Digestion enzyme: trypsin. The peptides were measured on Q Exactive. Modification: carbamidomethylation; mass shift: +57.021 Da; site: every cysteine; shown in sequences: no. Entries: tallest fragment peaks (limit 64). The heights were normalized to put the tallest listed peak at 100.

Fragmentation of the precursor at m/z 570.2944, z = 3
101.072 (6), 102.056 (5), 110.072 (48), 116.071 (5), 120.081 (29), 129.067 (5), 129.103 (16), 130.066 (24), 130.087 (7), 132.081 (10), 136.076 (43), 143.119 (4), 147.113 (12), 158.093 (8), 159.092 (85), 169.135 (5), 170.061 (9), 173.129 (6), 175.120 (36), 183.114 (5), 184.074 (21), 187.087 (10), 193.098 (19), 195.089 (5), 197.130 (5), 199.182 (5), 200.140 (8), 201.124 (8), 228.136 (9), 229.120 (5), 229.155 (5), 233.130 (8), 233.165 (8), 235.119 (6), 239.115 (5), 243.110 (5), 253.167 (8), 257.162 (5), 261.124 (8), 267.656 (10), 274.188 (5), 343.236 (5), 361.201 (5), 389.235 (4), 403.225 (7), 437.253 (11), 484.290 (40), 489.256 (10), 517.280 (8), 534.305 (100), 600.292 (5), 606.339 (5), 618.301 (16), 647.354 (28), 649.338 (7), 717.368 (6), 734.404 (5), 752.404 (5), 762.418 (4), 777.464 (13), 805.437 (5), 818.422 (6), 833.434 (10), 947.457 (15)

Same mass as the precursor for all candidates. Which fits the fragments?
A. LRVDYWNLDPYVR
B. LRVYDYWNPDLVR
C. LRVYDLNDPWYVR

(A)

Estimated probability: 0.90
Fragment assignments: y1 +R (175.120); y2 +V (274.188); y3 +Y (437.253); y4 +P (534.305); y4 2+ (267.656); y5 +D (649.338); y6 +L (762.418); b4 (484.290); b5 +Y (647.354); b6 +W (833.434); y1-NH3 (158.093); y2-NH3 (257.162); y4-NH3 (517.280); b2-NH3 (253.167); a6 (805.437); NL-CO internal (200.140); LD-CO internal (201.124); NL internal (228.136); LD internal (229.120); PY-CO internal (233.130); PY internal (261.124); imm Y (136.076); imm W (159.092)